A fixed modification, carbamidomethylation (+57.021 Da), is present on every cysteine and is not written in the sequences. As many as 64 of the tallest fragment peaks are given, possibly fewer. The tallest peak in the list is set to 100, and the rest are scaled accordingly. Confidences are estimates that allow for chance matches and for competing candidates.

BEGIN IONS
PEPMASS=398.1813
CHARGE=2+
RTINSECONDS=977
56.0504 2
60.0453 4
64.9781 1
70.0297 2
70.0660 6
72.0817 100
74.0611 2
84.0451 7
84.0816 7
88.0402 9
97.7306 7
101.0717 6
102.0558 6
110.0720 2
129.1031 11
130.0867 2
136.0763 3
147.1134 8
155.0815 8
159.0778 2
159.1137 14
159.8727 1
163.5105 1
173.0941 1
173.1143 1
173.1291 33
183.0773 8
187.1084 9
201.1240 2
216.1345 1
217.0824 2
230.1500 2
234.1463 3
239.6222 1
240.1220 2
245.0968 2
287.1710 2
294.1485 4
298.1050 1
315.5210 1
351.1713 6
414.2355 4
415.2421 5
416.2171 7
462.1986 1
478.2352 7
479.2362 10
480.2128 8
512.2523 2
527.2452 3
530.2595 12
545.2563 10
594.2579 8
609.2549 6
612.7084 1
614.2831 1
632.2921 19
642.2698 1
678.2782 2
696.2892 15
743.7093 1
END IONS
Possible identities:
* VSEEGM[+15.9949]K (99%)
PTMs: oxidation on M6
Precursor mass error: +0.0 ppm
Explained intensity: 60%
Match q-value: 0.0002
Neutral mass: 794.348 Da
Annotation: 147.1134 [y1], 294.1485 [y2], 351.1713 [y3], 480.2128 [y4], 609.2549 [y5], 696.2892 [y6], 187.1084 [b2], 129.1031 [y1-H2O], 130.0867 [y1-NH3], 230.1500 [y2-CH4SO], 287.1710 [y3-CH4SO], 416.2171 [y4-CH4SO], 462.1986 [y4-H2O], 545.2563 [y5-CH4SO], 632.2921 [y6-CH4SO], 678.2782 [y6-H2O], 159.1137 [a2], 217.0824 [int(SE)], 60.0453 [imm(S)], 72.0817 [imm(V)], 84.0451 [imm(E-H2O)], 84.0816 [imm(K-NH3)], 102.0558 [imm(E)]

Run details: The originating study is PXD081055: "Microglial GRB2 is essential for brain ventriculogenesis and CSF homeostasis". Sample from Mus musculus. Conditions of this sample: material: whole brain; genotype: wild type (Grb2 fl/fl control). Proteolysis was carried out with trypsin. Fragment spectra were generated by HCD and measured on Q Exactive Plus.